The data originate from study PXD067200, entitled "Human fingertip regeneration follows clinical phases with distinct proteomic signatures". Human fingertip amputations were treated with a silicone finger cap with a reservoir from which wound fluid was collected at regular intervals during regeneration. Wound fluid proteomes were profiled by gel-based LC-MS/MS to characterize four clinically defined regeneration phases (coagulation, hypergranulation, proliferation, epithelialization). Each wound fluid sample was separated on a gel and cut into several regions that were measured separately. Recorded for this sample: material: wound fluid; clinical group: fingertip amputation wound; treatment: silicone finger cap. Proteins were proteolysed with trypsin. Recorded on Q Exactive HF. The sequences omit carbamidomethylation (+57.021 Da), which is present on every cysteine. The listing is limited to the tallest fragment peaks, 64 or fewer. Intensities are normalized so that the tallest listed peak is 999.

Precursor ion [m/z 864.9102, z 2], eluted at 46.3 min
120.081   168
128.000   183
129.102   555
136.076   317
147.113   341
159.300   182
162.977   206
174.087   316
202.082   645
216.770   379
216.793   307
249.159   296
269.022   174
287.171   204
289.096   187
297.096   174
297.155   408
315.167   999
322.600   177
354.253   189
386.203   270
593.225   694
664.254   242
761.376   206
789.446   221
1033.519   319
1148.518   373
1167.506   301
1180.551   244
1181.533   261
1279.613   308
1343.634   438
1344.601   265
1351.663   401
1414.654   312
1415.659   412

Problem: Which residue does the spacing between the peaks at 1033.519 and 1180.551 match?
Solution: Observed difference: 147.032. Matching residue: methionine (M) with oxidation. Residue mass: 147.035.

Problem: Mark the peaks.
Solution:
- b3, 315.167
- b2, 202.082
- y1-H2O, 129.102
- y12 isotope, 1415.659
- b3-H2O, 297.155
- y1, 147.113
- y9, 1033.519
- immonium Y, 136.076
- a2, 174.087
- y12, 1414.654
- y11-CH4SO, 1279.613
- b4, 386.203
- y10, 1180.551
- y7, 789.446
- a3, 287.171

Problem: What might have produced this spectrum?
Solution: NSIAYM[Oxidation]DEETGNLKK 0.99

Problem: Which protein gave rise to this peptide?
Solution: Collagen alpha-2(I) chain (COL1A2, P08123), residues 1274 to 1288.

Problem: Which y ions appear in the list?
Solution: y1, y7, y9, y10 and y12.

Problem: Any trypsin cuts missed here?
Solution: It contains 1, located after K14.